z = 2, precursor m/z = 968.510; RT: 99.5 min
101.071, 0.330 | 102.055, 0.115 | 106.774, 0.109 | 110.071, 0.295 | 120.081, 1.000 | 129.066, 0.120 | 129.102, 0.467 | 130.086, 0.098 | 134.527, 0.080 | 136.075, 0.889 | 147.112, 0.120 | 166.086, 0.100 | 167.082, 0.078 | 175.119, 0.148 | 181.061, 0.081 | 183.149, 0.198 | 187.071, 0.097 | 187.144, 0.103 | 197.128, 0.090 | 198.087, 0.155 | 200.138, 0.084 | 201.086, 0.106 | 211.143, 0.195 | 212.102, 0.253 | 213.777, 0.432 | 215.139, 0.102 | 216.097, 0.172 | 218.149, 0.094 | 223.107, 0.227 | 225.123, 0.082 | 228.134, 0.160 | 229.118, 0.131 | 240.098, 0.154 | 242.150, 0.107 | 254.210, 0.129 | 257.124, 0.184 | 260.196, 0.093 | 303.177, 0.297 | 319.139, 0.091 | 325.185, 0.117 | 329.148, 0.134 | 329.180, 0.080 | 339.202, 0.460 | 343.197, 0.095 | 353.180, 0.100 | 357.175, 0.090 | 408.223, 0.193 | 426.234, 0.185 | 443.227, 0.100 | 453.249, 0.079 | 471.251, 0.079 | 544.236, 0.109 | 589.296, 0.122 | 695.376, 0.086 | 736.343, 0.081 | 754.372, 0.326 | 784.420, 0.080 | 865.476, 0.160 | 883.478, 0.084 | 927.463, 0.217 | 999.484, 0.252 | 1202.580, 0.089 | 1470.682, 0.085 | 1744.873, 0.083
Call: TIQQLEAVLGEPLQSYF
Posterior probability: 99%
PTMs: none; Formula: C89H138N20O28; Calculated mass: 1934.9989 Da; Share of listed intensity explained: 44%; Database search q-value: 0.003; Protein's organism: Mus musculus; Observed mass: 1935.005 Da; Order taken from the database: T1-I2, L5-A7, L9-E11, P12-L13, Q14-S15
Assigned peaks:
101.071, 0.330 imm Q | 102.055, 0.115 imm E | 106.774, 0.109 unknown | 110.071, 0.295 unknown | 120.081, 1.000 imm F | 129.066, 0.120 unknown | 129.102, 0.467 unknown | 130.086, 0.098 unknown | 134.527, 0.080 unknown | 136.075, 0.889 imm Y | 147.112, 0.120 unknown | 166.086, 0.100 y1 | 167.082, 0.078 unknown | 175.119, 0.148 unknown | 181.061, 0.081 unknown | 183.149, 0.198 unknown | 187.071, 0.097 unknown | 187.144, 0.103 a2 | 197.128, 0.090 b2-H2O | 198.087, 0.155 unknown | 200.138, 0.084 unknown | 201.086, 0.106 unknown | 211.143, 0.195 unknown | 212.102, 0.253 unknown | 213.777, 0.432 unknown | 215.139, 0.102 b2 | 216.097, 0.172 unknown | 218.149, 0.094 unknown | 223.107, 0.227 unknown | 225.123, 0.082 unknown | 228.134, 0.160 unknown | 229.118, 0.131 unknown | 240.098, 0.154 unknown | 242.150, 0.107 unknown | 254.210, 0.129 unknown | 257.124, 0.184 unknown | 260.196, 0.093 unknown | 303.177, 0.297 unknown | 319.139, 0.091 unknown | 325.185, 0.117 b3-H2O | 329.148, 0.134 y2 | 329.180, 0.080 internal LQS | 339.202, 0.460 internal PLQ | 343.197, 0.095 b3 | 353.180, 0.100 unknown | 357.175, 0.090 unknown | 408.223, 0.193 unknown | 426.234, 0.185 internal PLQS | 443.227, 0.100 unknown | 453.249, 0.079 b4-H2O | 471.251, 0.079 b4 | 544.236, 0.109 y4 | 589.296, 0.122 internal PLQSY | 695.376, 0.086 b6-H2O | 736.343, 0.081 unknown | 754.372, 0.326 y6 | 784.420, 0.080 b7 | 865.476, 0.160 b8-H2O | 883.478, 0.084 b8 | 927.463, 0.217 unknown | 999.484, 0.252 unknown | 1202.580, 0.089 unknown | 1470.682, 0.085 unknown | 1744.873, 0.083 unknown

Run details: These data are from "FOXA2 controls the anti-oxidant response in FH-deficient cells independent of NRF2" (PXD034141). The sample analysed here came from Mus musculus. The protein sample was treated with trypsin for digestion. Recorded with HCD fragmentation (instrument: Q Exactive HF).